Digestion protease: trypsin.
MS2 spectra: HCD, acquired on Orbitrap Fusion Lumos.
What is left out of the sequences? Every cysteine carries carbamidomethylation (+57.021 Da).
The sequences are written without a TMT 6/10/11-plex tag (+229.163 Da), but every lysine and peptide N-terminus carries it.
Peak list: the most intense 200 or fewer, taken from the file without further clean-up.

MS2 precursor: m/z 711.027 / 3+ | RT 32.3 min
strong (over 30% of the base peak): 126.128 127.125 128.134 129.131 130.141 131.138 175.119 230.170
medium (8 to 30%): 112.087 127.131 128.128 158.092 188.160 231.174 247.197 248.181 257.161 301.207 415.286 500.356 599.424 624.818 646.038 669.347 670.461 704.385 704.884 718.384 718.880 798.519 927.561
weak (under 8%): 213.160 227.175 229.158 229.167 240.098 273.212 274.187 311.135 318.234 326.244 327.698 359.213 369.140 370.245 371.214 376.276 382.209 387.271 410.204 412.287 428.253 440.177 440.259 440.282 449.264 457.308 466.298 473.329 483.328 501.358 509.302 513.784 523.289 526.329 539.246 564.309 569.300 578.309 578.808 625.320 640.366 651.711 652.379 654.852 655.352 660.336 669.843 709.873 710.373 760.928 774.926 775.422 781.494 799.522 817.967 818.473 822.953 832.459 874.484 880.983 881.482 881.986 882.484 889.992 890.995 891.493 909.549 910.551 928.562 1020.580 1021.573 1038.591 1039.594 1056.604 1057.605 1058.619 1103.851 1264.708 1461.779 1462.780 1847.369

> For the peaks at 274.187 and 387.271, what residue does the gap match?
The spacing comes out at 113.084. That corresponds to leucine or isoleucine (L/I), residue mass 113.084.

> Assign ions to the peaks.
imm. R-NH3 112.087, reporter ion 126.128, reporter ion 127.125, reporter ion 127.131, reporter ion 128.128, reporter ion 128.134, reporter ion 129.131, reporter ion 130.141, reporter ion 131.138, y1-NH3 158.092, y1 175.119, b2(2+) 229.158, intact tag 230.170, intact tag isotope 231.174, y2-NH3 257.161, a1 273.212, y2 274.187, b1 301.207, int(VLL) 326.244, b4-H3PO4(2+) 327.698, y3-NH3 370.245, y3 387.271, b2-NH3 440.282, b2 457.308, y4-NH3 483.328, y4 500.356, y4 isotope 501.358, b3-H3PO4 526.329, y5 599.424, y6 670.461, y7-NH3 781.494, y7 798.519, y7 isotope 799.522, y8-H2O 909.549, y8-H2O isotope 910.551, y8 927.561, y8 isotope 928.562, y9-H2O 1038.591, y9-H2O isotope 1039.594, y9 1056.604, y9 isotope 1057.605

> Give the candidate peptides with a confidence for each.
{"ARS[Phospho]QS[Phospho]REEQAVLLVR": "almost certain"}

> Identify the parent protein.
GAS2-like protein 1 (GAS2L1, Q99501), residues 434 to 448.

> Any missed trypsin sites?
2; cleavage was missed after R2 and R6.